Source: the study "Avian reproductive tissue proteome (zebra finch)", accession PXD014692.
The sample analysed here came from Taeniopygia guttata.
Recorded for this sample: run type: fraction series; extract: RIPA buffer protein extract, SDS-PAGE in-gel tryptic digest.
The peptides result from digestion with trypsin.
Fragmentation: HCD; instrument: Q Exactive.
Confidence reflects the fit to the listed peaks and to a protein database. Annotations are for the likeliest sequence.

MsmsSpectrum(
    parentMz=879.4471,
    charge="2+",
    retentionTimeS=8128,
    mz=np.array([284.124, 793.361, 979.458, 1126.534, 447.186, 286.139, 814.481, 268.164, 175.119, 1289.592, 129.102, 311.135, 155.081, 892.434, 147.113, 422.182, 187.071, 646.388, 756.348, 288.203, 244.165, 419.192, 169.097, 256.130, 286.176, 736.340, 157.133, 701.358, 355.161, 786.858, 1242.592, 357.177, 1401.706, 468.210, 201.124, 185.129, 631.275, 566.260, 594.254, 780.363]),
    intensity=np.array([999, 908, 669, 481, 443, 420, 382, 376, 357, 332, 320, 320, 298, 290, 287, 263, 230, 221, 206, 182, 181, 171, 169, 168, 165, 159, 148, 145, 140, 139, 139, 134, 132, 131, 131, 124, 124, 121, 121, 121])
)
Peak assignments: 129.102 -> y1-H2O, 147.113 -> y1, 187.071 -> b2, 286.139 -> b3, 357.177 -> b4, 646.388 -> y6, 701.358 -> y14++, 814.481 -> y8, 1401.706 -> y14
Candidates, best first:
  DAVAPASM[Oxidation]GQPAPAAFLK, good
Mods: oxidation on M8
Calculated mass: 1756.8818 Da
Explained intensity: 21%
Bond coverage: 6 of 17
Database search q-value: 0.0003
Source protein: Putative protein-lysine deacylase ABHD14B (ABHD14B, H0Z7K6)
Position in protein: 76-93
Precursor neutral mass: 1756.880 Da